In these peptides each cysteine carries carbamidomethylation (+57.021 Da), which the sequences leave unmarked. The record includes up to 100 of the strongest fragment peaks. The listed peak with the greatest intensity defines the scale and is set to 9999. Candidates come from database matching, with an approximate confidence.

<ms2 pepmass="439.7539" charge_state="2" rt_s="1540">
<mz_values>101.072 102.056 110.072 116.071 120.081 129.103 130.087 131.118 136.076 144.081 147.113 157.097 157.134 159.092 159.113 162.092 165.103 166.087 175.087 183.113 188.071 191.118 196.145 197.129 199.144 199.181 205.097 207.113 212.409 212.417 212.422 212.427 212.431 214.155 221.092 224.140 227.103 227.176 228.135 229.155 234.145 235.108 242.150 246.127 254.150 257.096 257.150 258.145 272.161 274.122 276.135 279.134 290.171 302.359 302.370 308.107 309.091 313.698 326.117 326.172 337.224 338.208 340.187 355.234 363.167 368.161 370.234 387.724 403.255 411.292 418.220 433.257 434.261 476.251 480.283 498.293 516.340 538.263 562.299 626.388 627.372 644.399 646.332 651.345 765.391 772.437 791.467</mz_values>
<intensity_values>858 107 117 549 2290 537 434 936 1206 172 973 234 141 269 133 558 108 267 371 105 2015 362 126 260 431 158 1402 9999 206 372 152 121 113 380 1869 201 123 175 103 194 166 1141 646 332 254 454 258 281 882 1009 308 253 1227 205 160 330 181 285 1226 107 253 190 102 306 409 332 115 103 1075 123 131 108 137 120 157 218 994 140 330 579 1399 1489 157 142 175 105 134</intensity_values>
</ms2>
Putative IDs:
- SFQIIE[Methyl]K (fairly high)
Precursor error: +2.6 ppm; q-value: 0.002; Measured neutral mass: 877.493 Da; Stretches of unproven order: none
Assigned peaks: 101.07 (Imm-Q); 120.08 (Imm-F); 129.10 (y1-H2O); 130.09 (y1-NH3); 147.11 (y1); 199.18 (internal-II-CO); 207.11 (a2); 214.16 (internal-QI-CO); 227.18 (internal-II); 229.16 (internal-IE[Methyl]-CO); 235.11 (b2); 242.15 (internal-QI); 257.15 (internal-IE[Methyl]); 272.16 (y2-H2O); 276.14 (internal-FQ); 290.17 (y2); 313.70 (y5-H2O++); 355.23 (internal-QII); 363.17 (b3); 370.23 (internal-IIE[Methyl]); 387.72 (y6-NH3++); 403.26 (y3); 476.25 (b4); 498.29 (internal-QIIE[Methyl]); 516.34 (y4); 626.39 (y5-H2O); 627.37 (y5-NH3); 644.40 (y5); 791.47 (y6)

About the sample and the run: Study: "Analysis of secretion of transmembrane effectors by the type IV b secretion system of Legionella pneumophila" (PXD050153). The sample derives from Legionella pneumophila. Peptides were generated by digestion with trypsin. Mass spectrometer: Q Exactive. Fragmentation method: HCD.